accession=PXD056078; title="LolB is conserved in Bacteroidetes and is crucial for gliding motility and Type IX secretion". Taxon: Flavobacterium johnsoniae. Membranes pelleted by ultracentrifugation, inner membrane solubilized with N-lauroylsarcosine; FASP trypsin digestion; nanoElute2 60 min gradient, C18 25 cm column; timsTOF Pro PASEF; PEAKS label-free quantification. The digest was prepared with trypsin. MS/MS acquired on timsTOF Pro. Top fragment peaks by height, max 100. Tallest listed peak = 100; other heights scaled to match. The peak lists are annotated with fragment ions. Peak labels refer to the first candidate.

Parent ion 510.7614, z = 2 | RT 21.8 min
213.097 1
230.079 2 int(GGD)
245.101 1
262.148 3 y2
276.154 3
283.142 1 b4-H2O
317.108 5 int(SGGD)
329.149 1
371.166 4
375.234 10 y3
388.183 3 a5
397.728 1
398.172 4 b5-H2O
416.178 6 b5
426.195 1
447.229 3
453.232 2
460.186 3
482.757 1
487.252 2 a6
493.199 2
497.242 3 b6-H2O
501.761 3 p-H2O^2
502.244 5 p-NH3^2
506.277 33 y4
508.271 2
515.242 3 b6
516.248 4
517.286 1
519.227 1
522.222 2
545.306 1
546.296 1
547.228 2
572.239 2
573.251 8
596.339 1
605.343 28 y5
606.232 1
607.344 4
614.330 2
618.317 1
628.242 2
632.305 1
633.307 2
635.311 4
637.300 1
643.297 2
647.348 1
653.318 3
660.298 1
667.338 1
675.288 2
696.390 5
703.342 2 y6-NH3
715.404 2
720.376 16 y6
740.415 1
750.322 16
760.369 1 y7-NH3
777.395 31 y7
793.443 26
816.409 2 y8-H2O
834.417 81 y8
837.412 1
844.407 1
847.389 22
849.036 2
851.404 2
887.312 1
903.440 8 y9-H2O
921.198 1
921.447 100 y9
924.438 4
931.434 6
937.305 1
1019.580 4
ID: VSGGDVMLSR [99%]
Modified residues: none | Formula: C41H73N13O15S | Calculated monoisotopic mass: 1019.5070 Da | Mass error: +1.2 ppm | Explained intensity: 67% | Cleavages seen: 8 of 9 | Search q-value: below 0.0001 | Protein: Chaperone protein ClpB (clpB, A5FED1) | Organism: Flavobacterium johnsoniae | Measured neutral mass: 1019.508 Da | Order not fixed by the main ion series: S9-R10